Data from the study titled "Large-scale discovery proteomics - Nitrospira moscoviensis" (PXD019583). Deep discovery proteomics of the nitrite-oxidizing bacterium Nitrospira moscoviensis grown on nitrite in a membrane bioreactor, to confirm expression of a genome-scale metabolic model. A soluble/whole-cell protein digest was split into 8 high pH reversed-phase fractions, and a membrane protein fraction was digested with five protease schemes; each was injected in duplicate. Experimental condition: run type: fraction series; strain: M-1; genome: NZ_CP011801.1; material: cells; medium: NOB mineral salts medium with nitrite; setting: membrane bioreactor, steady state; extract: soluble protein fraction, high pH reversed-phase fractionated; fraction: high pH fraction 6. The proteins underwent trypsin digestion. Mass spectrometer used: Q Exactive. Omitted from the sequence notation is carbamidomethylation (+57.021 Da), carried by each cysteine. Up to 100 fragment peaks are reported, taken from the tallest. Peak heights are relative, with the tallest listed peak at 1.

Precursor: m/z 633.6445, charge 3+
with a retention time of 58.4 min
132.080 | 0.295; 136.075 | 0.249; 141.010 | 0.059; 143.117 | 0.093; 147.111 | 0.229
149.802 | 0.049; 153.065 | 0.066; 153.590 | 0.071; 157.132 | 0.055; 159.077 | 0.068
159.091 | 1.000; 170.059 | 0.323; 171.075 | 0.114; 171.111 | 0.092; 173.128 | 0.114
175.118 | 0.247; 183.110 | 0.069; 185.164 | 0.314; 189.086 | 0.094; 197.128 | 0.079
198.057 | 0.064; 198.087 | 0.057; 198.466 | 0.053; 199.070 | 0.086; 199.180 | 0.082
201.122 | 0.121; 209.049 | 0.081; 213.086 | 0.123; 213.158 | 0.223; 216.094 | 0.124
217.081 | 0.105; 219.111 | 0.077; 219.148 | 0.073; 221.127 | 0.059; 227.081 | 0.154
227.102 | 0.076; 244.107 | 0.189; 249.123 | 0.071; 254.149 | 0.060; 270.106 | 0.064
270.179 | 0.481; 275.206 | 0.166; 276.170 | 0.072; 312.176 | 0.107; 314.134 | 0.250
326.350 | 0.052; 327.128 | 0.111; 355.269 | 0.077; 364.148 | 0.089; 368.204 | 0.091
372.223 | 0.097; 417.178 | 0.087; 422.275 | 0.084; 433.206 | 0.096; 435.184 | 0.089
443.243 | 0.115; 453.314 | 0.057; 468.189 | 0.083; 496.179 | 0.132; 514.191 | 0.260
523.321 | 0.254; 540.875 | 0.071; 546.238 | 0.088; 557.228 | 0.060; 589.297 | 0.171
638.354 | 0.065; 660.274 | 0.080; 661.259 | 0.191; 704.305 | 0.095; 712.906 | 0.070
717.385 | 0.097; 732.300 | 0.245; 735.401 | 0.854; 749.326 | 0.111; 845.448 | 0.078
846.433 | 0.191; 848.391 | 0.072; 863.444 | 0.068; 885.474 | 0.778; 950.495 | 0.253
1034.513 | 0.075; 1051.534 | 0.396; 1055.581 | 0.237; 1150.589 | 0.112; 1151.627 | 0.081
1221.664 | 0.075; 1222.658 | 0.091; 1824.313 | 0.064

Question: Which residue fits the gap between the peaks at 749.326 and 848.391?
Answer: Difference 99.065, in line with valine (V) (residue mass 99.068).

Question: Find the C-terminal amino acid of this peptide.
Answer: Lysine, written K.

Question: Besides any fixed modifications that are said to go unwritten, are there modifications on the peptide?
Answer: No modification to report.

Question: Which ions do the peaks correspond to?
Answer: 147.111: y(1), 159.091: immonium W, 244.107: b(2), 275.206: y(2), 314.134: internal-PDT, 364.148: internal-SEF, 368.204: y(6)²⁺, 422.275: y(3), 435.184: internal-ASEF, 523.321: y(4), 589.297: internal-PDTFK, 638.354: y(5), 660.274: b(6)-H2O, 717.385: y(6)-H2O, 735.401: y(6), 749.326: b(7), 845.448: y(7)-H2O, 846.433: y(7)-NH3, 848.391: b(8), 950.495: y(8), 1034.513: y(9)-NH3, 1051.534: y(9), 1150.589: y(10), 1221.664: y(11), 1222.658: y(11) M+1

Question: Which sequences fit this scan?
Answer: WGASEFAVTSQPDTFKK (99%)

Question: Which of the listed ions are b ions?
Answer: b2, b7 and b8.

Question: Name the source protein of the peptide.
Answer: Alcohol dehydrogenase, NADP-dependent (adhC, A0A0K2GIJ3), residues 217 to 233.

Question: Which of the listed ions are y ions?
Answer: y1, y2, y3, y4, y5, y6, y8, y9, y10 and y11.